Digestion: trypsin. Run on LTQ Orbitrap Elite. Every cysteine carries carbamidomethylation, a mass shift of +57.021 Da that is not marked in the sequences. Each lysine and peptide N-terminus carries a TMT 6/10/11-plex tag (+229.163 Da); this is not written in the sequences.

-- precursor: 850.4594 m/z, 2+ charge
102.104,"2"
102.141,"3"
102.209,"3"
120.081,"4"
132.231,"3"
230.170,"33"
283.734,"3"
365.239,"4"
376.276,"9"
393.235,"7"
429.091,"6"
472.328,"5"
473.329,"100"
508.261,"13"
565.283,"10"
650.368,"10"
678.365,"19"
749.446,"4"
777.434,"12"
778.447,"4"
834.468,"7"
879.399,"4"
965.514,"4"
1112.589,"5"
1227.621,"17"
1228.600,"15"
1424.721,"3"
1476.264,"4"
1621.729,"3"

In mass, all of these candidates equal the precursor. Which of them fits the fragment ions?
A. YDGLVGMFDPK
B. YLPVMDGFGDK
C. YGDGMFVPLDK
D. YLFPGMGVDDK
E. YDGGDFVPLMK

A
Matched b and y ions: 7 for A, 2 for B, 3 for C, 2 for D and 4 for E.

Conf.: 99%
Interpreted peaks: 473.329 (y2) | 230.170 (cleaved tag) | 678.365 (b4) | 508.261 (b2) | 777.434 (b5) | 565.283 (b3) | 650.368 (a4) | 376.276 (y1) | 393.235 (b1) | 365.239 (a1) | 120.081 (imm F)